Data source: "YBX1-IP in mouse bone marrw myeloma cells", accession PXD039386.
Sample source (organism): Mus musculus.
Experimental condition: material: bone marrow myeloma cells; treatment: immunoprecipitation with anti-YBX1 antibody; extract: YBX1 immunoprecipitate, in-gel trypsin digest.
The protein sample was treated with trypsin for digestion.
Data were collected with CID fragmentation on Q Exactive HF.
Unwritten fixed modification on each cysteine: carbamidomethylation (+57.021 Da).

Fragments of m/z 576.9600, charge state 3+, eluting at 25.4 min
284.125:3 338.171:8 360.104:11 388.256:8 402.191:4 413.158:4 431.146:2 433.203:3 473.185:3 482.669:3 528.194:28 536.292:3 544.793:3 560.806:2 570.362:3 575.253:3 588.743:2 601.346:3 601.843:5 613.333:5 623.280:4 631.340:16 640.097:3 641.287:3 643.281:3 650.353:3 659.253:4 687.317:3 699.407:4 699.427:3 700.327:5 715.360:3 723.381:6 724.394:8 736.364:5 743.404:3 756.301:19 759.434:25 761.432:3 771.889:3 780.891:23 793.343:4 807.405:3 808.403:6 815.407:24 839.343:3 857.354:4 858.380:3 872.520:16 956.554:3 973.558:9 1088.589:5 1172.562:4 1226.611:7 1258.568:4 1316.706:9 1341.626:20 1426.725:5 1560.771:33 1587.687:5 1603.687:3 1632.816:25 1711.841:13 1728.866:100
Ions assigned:
* 1728.87 = precursor
* 1560.77 = y13
* 528.19 = b5
* 759.43 = y6
* 780.89 = y13²⁺
* 1341.63 = b12
* 756.30 = b7
* 631.34 = y5
* 872.52 = y7
* 360.10 = internal-DED
* 1316.71 = y11
* 973.56 = y8
* 388.26 = y3
* 1226.61 = b11
* 723.38 = y12²⁺
* 613.33 = y5-H2O
* 1088.59 = y9
* 857.35 = b8
* 601.35 = y10²⁺
* 284.13 = b3
* 641.29 = b6
* 544.79 = y9²⁺
* 473.19 = internal-DEDI
* 536.29 = y9-NH3²⁺
* 650.35 = y11-NH3²⁺
* 807.41 = y14-H2O²⁺
* 839.34 = b8-H2O
* 771.89 = y13-H2O²⁺
* 956.55 = y8-NH3
Top candidate: PADEDIDTLKQDLQK (0.99)
Modified residues: none; Share of listed intensity explained: 67%; Protein's organism: Mus musculus; Cleavage: one end was not made by the enzyme; Stretches of unproven order: P1-A2, L13-K15